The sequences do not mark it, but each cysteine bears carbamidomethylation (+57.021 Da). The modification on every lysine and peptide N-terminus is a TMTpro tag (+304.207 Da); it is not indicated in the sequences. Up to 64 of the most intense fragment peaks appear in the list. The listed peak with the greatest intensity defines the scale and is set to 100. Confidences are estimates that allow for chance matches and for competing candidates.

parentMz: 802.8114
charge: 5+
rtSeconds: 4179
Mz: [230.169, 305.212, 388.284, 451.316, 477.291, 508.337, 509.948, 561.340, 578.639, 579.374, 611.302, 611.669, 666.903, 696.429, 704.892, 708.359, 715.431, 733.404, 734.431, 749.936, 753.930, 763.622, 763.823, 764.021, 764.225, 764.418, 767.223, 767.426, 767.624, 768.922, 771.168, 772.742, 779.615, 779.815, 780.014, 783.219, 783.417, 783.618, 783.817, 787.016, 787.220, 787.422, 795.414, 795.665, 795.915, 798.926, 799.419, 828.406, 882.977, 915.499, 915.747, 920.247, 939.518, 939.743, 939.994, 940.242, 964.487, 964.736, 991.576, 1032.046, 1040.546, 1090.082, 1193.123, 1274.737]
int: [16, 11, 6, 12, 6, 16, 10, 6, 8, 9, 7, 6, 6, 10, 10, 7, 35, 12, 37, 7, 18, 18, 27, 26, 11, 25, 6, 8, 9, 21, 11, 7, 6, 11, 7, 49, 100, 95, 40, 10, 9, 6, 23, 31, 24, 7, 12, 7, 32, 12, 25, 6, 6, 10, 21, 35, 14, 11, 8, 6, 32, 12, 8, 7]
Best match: EKGPTTGEGALDLSDVHS(ph)PPKS(ph)PEGK
Confidence in the match: 0.99
Mods: phosphorylation on S18 and phosphorylation on S22 | Matched intensity: 54% | From protein: Centrosomal protein 43 (CEP43, O95684) | Position in protein: 139-164
Annotation:
451.316,y1
508.337,y2
734.431,y4
764.418,y8²⁺
509.948,y8³⁺
611.302,y10³⁺
561.340,b5²⁺
704.892,b8²⁺
733.404,b9²⁺
768.922,b10²⁺
882.977,b12²⁺
939.518,b13²⁺
1040.546,b15²⁺
1090.082,b16²⁺
772.742,b17³⁺
828.406,b18³⁺
666.903,y7-H3PO4²⁺
715.431,y8-H3PO4²⁺
798.926,y9-H3PO4²⁺
1193.123,b18-H3PO4²⁺
783.219,prec-H3PO4⁵⁺
305.212,cleaved tag
783.417,prec-H3PO4⁵⁺ isotope
783.618,prec-H3PO4⁵⁺ 2nd isotope
783.817,prec-H3PO4⁵⁺ 3rd isotope

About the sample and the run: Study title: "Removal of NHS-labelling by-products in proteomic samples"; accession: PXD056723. Species listed for the study: Homo sapiens and Bos taurus. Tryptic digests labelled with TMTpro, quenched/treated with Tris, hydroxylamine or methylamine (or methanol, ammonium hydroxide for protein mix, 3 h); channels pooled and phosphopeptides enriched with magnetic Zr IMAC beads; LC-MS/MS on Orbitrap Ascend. Digest: trypsin. For these measurements the instrument was Orbitrap Ascend and fragmentation was done by HCD.